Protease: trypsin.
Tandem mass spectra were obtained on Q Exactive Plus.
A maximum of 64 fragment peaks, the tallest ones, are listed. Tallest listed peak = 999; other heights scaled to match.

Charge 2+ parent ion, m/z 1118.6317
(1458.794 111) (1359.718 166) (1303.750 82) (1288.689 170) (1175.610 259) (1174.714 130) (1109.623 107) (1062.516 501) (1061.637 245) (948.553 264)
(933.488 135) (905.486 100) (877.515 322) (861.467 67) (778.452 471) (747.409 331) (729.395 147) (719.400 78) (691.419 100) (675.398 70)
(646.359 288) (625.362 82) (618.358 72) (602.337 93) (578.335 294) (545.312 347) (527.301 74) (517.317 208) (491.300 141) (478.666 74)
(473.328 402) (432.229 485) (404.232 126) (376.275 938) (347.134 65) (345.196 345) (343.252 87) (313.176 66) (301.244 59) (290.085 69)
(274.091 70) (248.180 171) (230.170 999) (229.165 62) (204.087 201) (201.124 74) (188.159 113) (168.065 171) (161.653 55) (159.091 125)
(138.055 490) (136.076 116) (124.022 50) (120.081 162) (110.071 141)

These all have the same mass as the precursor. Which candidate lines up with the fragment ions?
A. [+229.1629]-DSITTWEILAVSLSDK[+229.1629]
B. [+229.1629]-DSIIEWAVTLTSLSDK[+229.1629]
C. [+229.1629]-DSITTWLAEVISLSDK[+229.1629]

[+229.1629]-DSITTWEILAVSLSDK[+229.1629], option A. Matching b and y ions: 21 for A, 9 for B and 13 for C.

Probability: 0.99
Labelled peaks:
* 159.091 = Imm-W
* 201.124 = int. SI
* 230.170 = cleaved tag
* 345.196 = b_1
* 376.275 = y_1
* 404.232 = a_2
* 432.229 = b_2
* 491.300 = y_2
* 517.317 = a_3
* 527.301 = b_3-H2O
* 545.312 = b_3
* 578.335 = y_3
* 646.359 = b_4
* 691.419 = y_4
* 729.395 = b_5-H2O
* 747.409 = b_5
* 778.452 = y_5
* 877.515 = y_6
* 905.486 = a_6
* 933.488 = b_6
* 948.553 = y_7
* 1061.637 = y_8
* 1062.516 = b_7
* 1109.623 = parent-H2O^2+
* 1174.714 = y_9
* 1175.610 = b_8
* 1288.689 = b_9
* 1303.750 = y_10
* 1359.718 = b_10
* 1458.794 = b_11